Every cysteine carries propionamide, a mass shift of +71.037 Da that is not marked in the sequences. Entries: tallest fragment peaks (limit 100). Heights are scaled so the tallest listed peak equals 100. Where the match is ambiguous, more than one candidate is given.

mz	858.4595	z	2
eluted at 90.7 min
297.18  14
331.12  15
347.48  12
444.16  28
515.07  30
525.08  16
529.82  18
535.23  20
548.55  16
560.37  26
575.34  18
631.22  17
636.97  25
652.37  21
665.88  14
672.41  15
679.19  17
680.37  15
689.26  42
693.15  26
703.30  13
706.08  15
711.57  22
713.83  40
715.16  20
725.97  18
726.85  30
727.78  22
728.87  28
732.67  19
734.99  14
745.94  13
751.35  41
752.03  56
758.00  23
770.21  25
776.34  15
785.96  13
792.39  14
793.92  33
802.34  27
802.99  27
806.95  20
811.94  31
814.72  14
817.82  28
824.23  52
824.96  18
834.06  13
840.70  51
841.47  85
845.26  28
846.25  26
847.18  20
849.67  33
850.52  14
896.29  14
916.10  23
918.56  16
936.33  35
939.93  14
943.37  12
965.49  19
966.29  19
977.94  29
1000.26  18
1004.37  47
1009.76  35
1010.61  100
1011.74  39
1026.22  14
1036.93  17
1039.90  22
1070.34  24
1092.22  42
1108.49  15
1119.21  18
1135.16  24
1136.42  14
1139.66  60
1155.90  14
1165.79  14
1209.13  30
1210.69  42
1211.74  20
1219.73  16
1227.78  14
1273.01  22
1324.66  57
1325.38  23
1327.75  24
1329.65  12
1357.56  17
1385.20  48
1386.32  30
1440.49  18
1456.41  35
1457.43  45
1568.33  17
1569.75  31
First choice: MMNEAEPIKEVIAIK
P(correct): 99%
Modified residues: none; Formula: C75H130N18O23S2; Theoretical neutral mass: 1714.8998 Da; Error: +2.7 ppm; Intensity explained: 17%; Species: Eubacterium maltosivorans; Observed mass: 1714.904 Da; Order taken from the database: M1-E4, P7-K9, E10-V11, A13-I14
Peak annotations: {"331.12": "y3", "444.16": "y4", "672.41": "y6", "689.26": "b6-NH3", "706.08": "b6", "849.67": "parent-H2O(2+)", "1010.61": "y9", "1011.74": "y9+i", "1139.66": "y10", "1210.69": "y11", "1211.74": "y11+i", "1569.75": "b14"}

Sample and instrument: The sample derives from Eubacterium maltosivorans. Experimental condition: material: cells; time: late exponential phase. The sample was digested using trypsin. The fragmentation method was CID, and the measurements were made on LTQ Orbitrap. The fragment scans are low resolution (about ±0.5 m/z).